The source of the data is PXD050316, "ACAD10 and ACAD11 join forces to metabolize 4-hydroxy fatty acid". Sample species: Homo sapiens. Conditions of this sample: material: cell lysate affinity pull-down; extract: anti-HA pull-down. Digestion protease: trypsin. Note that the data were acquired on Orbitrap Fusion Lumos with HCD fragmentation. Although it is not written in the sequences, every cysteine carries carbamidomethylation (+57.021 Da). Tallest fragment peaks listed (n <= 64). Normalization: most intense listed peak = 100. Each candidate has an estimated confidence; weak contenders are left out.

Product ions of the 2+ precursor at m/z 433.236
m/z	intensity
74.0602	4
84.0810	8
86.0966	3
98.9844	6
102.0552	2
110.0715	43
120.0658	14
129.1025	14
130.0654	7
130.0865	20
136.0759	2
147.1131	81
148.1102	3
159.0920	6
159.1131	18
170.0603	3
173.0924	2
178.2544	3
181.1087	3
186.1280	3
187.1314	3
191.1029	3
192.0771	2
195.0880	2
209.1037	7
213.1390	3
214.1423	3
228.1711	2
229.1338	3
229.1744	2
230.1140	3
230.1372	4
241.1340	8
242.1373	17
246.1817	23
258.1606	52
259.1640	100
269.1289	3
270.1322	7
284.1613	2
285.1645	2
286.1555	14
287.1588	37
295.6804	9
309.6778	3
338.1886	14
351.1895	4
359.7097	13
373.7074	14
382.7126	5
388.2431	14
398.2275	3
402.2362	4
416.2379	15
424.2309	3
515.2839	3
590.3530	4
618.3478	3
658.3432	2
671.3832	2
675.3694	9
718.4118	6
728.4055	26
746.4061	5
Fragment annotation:
120.0658 → y1 +T
191.1029 → y2 +A
515.2839 → y6
671.3832 → y7 +R
728.4055 → y8 +G
195.0880 → b2 +HG
351.1895 → b3 +R
618.3478 → b6 +PGI
309.6778 → b6^2
675.3694 → b7 +G
338.1886 → b7^2
746.4061 → b8 +A
373.7074 → b8^2
102.0552 → y1-18
173.0924 → y2-18
230.1140 → y3-18
658.3432 → b7-17
590.3530 → a6
718.4118 → a8
424.2309 → prec-18^2
74.0602 → Imm-T
86.0966 → Imm-L/I
110.0715 → Imm-H
Possible peptides:
1. HGRPGIGAT, probability 99%
PTMs: none
Formula: C36H60N14O11
Calculated mass: 864.4566 Da
Matched intensity: 25%
Backbone bonds with an ion: 6 of 8
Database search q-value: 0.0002
Source protein: Small ribosomal subunit protein uS19 (RPS15, P62841)
Position in protein: 128-136
Protein's organism: Homo sapiens
Measured neutral mass: 864.457 Da
Order taken from the database: P4-I6